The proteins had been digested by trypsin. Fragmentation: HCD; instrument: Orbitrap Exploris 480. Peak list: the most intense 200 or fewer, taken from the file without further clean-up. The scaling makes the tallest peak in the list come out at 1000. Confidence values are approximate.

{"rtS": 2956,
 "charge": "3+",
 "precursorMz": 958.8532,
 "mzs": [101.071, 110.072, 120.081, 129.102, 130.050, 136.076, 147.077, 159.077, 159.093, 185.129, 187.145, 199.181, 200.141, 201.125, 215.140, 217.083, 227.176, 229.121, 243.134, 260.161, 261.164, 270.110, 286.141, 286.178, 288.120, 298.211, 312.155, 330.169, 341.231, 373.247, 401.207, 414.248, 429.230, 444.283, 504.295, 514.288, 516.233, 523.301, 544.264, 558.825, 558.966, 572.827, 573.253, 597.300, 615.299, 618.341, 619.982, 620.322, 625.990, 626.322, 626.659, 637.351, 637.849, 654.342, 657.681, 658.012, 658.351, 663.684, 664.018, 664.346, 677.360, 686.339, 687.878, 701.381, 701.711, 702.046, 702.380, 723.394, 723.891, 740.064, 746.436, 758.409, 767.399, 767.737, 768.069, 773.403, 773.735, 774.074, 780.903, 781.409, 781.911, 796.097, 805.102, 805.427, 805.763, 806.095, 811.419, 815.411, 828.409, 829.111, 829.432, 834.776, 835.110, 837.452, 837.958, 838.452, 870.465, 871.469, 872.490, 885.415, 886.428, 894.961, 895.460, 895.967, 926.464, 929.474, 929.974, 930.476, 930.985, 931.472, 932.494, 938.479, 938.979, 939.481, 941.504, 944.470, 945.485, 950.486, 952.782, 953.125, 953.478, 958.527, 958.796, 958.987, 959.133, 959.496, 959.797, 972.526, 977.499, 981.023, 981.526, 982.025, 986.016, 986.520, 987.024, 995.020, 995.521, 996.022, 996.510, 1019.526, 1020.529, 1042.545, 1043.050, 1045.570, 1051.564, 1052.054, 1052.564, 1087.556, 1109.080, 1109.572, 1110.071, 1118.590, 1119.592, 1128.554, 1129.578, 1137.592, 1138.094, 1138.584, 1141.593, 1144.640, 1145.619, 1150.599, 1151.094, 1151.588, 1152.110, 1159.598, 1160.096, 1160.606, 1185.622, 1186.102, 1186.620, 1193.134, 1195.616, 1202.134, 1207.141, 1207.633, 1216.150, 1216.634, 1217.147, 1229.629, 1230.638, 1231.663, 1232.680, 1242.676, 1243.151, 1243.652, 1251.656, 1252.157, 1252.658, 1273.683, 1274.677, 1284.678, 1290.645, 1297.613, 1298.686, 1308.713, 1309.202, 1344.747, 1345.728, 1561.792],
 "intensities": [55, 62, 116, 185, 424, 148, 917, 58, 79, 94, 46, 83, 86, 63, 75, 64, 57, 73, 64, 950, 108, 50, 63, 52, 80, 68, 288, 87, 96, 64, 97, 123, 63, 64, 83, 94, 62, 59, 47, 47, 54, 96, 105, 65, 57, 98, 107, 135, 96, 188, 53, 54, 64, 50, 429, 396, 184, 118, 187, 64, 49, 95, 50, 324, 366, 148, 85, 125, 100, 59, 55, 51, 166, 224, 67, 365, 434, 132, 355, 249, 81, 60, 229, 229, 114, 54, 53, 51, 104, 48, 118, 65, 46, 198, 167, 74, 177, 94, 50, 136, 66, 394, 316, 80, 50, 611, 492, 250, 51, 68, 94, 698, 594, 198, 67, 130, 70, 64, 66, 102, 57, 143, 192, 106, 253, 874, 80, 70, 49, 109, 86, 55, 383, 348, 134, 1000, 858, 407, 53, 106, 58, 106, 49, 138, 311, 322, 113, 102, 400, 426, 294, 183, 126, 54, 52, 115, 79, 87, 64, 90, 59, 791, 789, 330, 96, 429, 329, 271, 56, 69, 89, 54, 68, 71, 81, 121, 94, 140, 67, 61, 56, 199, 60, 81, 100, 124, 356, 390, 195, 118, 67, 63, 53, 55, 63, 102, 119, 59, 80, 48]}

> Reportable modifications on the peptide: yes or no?
No, there is none to report.

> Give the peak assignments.
101.07 imm Q, 130.05 y1-NH3, 136.08 imm Y, 147.08 y1, 185.13 internal AI, 187.15 internal TI-CO, 199.18 internal LI-CO, 201.13 internal SL, 215.14 internal TI, 217.08 internal DT, 227.18 internal LI, 229.12 internal VE, 243.13 y2-NH3, 260.16 y2, 261.16 y2 13C, 270.11 internal TAD-H2O, 286.18 internal TIA, 288.12 internal TAD, 298.21 internal IAI, 312.16 internal VET-H2O, 330.17 internal VET, 341.23 b3, 373.25 y3, 401.21 internal VETA, 444.28 y4, 504.30 b4, 514.29 b9-H2O²⁺, 523.30 b9²⁺, 572.83 b10²⁺, 618.34 b5, 637.35 b11²⁺, 637.85 b11²⁺ 13C, 687.88 b12²⁺, 723.39 b13²⁺, 723.89 b13²⁺ 13C, 746.44 b6, 780.90 b14²⁺, 781.41 b14²⁺ 13C, 781.91 b14²⁺ 13C2, 837.45 b15²⁺, 837.96 b15²⁺ 13C, 894.96 b16²⁺, 895.46 b16²⁺ 13C, 895.97 b16²⁺ 13C2, 929.47 b17-H2O²⁺, 929.97 b17-H2O²⁺ 13C, 930.48 b17-H2O²⁺ 13C2, 930.99 b17-H2O²⁺ 13C3, 932.49 b8, 938.48 b17²⁺, 938.98 b17²⁺ 13C, 939.48 b17²⁺ 13C2, 986.02 b18-H2O²⁺, 986.52 b18-H2O²⁺ 13C, 987.02 b18-H2O²⁺ 13C2, 995.02 b18²⁺, 995.52 b18²⁺ 13C, 996.02 b18²⁺ 13C2, 1042.55 b19-H2O²⁺, 1043.05 b19-H2O²⁺ 13C, 1045.57 b9, 1051.56 b19²⁺, 1109.08 b20²⁺, 1109.57 b20²⁺ 13C, 1110.07 b20²⁺ 13C2, 1144.64 b10, 1150.60 b21-H2O²⁺, 1151.09 b21-H2O²⁺ 13C, 1151.59 b21-H2O²⁺ 13C2, 1159.60 b21²⁺, 1160.10 b21²⁺ 13C, 1160.61 b21²⁺ 13C2, 1207.14 b22-H2O²⁺, 1207.63 b22-H2O²⁺ 13C, 1216.15 b22²⁺, 1242.68 b23-H2O²⁺, 1243.15 b23-NH3²⁺, 1243.65 b23-NH3²⁺ 13C, 1251.66 b23²⁺, 1252.16 b23²⁺ 13C, 1252.66 b23²⁺ 13C2, 1273.68 b11, 1274.68 b11 13C

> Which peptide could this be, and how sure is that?
RAIYNKGEIVETADIDSLIDTIAIIQ [99%]